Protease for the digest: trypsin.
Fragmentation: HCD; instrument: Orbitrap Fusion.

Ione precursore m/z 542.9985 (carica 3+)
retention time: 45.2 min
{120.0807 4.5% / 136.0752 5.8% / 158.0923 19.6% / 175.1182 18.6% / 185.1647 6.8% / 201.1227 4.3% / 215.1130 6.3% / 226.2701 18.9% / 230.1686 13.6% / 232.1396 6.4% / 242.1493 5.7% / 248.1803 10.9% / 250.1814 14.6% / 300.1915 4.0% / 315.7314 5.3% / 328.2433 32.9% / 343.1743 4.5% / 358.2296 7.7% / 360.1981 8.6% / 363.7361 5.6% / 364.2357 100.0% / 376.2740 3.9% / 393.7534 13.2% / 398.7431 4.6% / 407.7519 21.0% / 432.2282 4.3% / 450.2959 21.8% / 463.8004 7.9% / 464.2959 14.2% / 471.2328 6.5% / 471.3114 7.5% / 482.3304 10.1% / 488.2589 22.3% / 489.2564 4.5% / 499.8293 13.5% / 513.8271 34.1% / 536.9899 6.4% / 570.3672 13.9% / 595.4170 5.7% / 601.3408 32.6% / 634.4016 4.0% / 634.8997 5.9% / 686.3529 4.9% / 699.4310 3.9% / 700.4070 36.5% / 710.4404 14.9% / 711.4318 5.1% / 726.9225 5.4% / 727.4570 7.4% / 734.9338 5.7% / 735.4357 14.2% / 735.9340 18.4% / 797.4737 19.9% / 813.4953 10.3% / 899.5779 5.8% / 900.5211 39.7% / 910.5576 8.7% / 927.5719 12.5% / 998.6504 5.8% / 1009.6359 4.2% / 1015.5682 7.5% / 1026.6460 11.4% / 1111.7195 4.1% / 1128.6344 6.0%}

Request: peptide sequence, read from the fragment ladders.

Precursor at m/z 542.9985 and 3+, hence neutral mass 1625.974 Da.

y series | from C-terminus | start H2O + H+ (19.018):
y1 175.1182: +156.1004 = R
y2 232.1396: +57.0214 = G
y3 360.1981: +128.0585 = Q
y4 488.2589: +128.0608 = Q
y5 601.3408: +113.0819 = L/I
y6 700.4070: +99.0662 = V
y7 813.4953: +113.0883 = L/I
y8 900.5211: +87.0258 = S
y10 1128.6344: +228.1133 = a gap, perhaps D + L/I, or E + V
What is left from the last y ion to MH+: 498.35 = a gap, perhaps L/I + R, after taking off the terminal +229.16

b-ion ladder, read starting at the N-terminus, from a single proton (1.007):
b(n) 727.4570: +726.4497 = a stretch of undetermined residues
b(n) 927.5719: +200.1149 = a gap, perhaps L/I + S, or T + V
b(n) 1026.6460: +99.0741 = V

Together the steps give {498.35}{228.1133}SLVLQQGR, with each open stretch written as its mass. Each L may be isoleucine.

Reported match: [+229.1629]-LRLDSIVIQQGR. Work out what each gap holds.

498.35 Da is [+229.1629]-LR, whose residues add up to 498.348.
228.1133 Da is LD, whose residues add up to 228.111.
Its calculated mass is 1625.978 Da, and the precursor gives 1625.974.

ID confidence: confident
Assignments: {"364.2357": "b4++", "900.5211": "y8", "700.4070": "y6", "513.8271": "b7++", "601.3408": "y5", "488.2589": "y4", "407.7519": "b5++", "797.4737": "b5-NH3", "158.0923": "y1-NH3", "175.1182": "y1", "710.4404": "b4-NH3", "250.1814": "b2++", "464.2959": "b6++", "570.3672": "b8++", "230.1686": "intact tag", "927.5719": "b6", "1026.6460": "b7", "813.4953": "y7", "482.3304": "b2-NH3", "910.5576": "b6-NH3", "360.1981": "y3", "727.4570": "b4", "471.2328": "y4-NH3", "232.1396": "y2", "536.9899": "precursor-H2O+++", "215.1130": "y2-NH3", "1128.6344": "y10", "634.8997": "b9++ isotope", "998.6504": "a7", "242.1493": "int. IQ", "595.4170": "b3-NH3", "398.7431": "b5-H2O++", "343.1743": "y3-NH3", "201.1227": "int. SI", "1009.6359": "b7-NH3", "300.1915": "int. SIV", "634.4016": "b9++"}